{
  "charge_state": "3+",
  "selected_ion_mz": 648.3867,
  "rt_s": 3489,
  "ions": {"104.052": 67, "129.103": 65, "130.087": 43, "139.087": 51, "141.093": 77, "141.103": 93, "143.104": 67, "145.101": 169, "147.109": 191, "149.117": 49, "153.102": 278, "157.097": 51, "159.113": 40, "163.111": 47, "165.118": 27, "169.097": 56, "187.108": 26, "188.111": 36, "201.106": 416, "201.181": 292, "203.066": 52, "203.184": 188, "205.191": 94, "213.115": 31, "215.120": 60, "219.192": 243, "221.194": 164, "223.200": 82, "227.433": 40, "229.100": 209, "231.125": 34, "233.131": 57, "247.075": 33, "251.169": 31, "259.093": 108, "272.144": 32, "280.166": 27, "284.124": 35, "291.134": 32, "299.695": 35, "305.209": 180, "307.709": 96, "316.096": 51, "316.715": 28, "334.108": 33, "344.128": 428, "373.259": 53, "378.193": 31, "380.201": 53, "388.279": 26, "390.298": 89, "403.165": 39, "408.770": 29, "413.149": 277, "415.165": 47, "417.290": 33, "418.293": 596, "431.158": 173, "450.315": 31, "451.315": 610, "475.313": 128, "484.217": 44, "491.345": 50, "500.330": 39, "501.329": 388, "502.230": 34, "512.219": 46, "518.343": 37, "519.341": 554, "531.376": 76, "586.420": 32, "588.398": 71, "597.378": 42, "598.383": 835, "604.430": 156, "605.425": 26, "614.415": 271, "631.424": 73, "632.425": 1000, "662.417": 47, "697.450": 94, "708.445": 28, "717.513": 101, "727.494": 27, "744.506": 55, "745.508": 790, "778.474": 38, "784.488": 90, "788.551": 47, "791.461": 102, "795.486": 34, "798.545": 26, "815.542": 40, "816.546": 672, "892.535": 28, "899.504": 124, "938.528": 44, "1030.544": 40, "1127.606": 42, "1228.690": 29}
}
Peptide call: [+304.2054]-LTLLAPMN[+0.9840]SVFK[+304.2054], 0.99
PTMs: an iTRAQ 8-plex tag on the N-terminus, deamidation on N8 and an iTRAQ 8-plex tag on K12; Monoisotopic mass: 1942.1423 Da; Matched intensity: 65%; Cleavages seen: 11 of 11; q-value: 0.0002; Protein match: Transforming growth factor-beta-induced protein ig-h3 (TGFBI, A0A452DR78); Position in protein: 410-421; Neutral mass: 1942.138 Da; Order not fixed by the main ion series: none
Fragment ions: y_1 at 451.315, y_2 at 598.383, y_2²⁺ at 299.695, y_3 at 697.450, y_4 at 784.488, y_5 at 899.504, y_6 at 1030.544, y_7 at 1127.606, b_1 at 418.293, b_2 at 519.341, b_3 at 632.425, b_4 at 745.508, b_5 at 816.546, b_2-H2O at 501.329, b_3-H2O at 614.415, b_4-H2O at 727.494, b_9-H2O at 1228.690, a_1 at 390.298, a_2 at 491.345, a_3 at 604.430, a_4 at 717.513, a_5 at 788.551, internal-AP-CO at 141.103, internal-SV-CO at 159.113, internal-AP at 169.097, internal-SV at 187.108, internal-PM-CO at 201.106, internal-N[+0.9840]S at 203.066, internal-PM at 229.100, internal-MN[+0.9840] at 247.075, internal-PMN[+0.9840] at 344.128, internal-APMN[+0.9840] at 415.165, internal-PMN[+0.9840]S at 431.158, immonium M at 104.052, cleaved tag at 305.209

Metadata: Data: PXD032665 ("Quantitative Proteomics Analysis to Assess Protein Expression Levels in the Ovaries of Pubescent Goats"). The origin of the sample is Capra hircus. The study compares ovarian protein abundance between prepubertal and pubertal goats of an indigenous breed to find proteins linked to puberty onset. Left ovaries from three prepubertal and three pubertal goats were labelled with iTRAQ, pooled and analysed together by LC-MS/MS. Recorded for this sample: strain: Anhui white goat; material: ovary; itraq mix: prepubertal and pubertal ovaries. The digesting enzyme was trypsin. For these measurements the instrument was Q Exactive HF.